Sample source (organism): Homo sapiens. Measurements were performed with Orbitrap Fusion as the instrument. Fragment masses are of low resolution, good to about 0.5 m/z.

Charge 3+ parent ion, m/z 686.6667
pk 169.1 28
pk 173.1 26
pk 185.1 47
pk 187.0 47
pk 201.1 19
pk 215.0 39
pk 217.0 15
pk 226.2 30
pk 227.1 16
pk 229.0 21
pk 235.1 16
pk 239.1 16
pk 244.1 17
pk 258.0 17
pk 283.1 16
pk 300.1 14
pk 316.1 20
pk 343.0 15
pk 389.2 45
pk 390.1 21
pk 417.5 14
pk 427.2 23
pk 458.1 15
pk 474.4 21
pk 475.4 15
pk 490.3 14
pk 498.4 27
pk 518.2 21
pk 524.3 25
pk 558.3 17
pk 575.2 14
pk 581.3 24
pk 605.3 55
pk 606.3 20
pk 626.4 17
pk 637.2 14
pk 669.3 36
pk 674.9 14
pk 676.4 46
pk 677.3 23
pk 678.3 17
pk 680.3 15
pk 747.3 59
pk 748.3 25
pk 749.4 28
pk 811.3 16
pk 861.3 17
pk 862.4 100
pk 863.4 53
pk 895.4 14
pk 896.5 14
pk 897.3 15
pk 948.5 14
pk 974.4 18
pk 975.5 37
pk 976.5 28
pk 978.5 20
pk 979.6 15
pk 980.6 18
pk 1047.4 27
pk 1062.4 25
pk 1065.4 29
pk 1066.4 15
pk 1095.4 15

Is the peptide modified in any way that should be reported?
Yes, it has a heavy SILAC label on K19.

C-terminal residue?
It is lysine (K).

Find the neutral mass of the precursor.
By the relation M = (m/z − 1.00728) × 3, M is 2056.978 Da.

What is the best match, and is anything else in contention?
VDQSLHTNTSLDAASEYAK(+8)
Certainty: 0.99

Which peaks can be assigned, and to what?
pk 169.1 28 [?]
pk 173.1 26 [?]
pk 185.1 47 [?]
pk 187.0 47 [a2]
pk 201.1 19 [?]
pk 215.0 39 [b2]
pk 217.0 15 [?]
pk 226.2 30 [y2]
pk 227.1 16 [?]
pk 229.0 21 [?]
pk 235.1 16 [?]
pk 239.1 16 [?]
pk 244.1 17 [?]
pk 258.0 17 [?]
pk 283.1 16 [?]
pk 300.1 14 [?]
pk 316.1 20 [?]
pk 343.0 15 [?]
pk 389.2 45 [y3]
pk 390.1 21 [?]
pk 417.5 14 [?]
pk 427.2 23 [?]
pk 458.1 15 [?]
pk 474.4 21 [?]
pk 475.4 15 [?]
pk 490.3 14 [?]
pk 498.4 27 [?]
pk 518.2 21 [y4]
pk 524.3 25 [?]
pk 558.3 17 [?]
pk 575.2 14 [?]
pk 581.3 24 [?]
pk 605.3 55 [y5]
pk 606.3 20 [y5 13C]
pk 626.4 17 [?]
pk 637.2 14 [?]
pk 669.3 36 [?]
pk 674.9 14 [?]
pk 676.4 46 [y6]
pk 677.3 23 [y6 13C]
pk 678.3 17 [?]
pk 680.3 15 [b6]
pk 747.3 59 [y7]
pk 748.3 25 [y7 13C]
pk 749.4 28 [?]
pk 811.3 16 [?]
pk 861.3 17 [?]
pk 862.4 100 [y8]
pk 863.4 53 [y8 13C]
pk 895.4 14 [b8]
pk 896.5 14 [?]
pk 897.3 15 [?]
pk 948.5 14 [?]
pk 974.4 18 [?]
pk 975.5 37 [y9]
pk 976.5 28 [y9 13C]
pk 978.5 20 [b9-H2O]
pk 979.6 15 [b9-H2O 13C]
pk 980.6 18 [?]
pk 1047.4 27 [?]
pk 1062.4 25 [y10]
pk 1065.4 29 [?]
pk 1066.4 15 [?]
pk 1095.4 15 [?]

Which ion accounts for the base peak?
Assignment for m/z 862.4: y8, i.e. the last 8 residues (DAASEYAK), charge 1+.

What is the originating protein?
Neurolysin, mitochondrial (NLN, Q9BYT8), residues 584 to 602.

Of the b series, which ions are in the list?
b2, b6 and b8.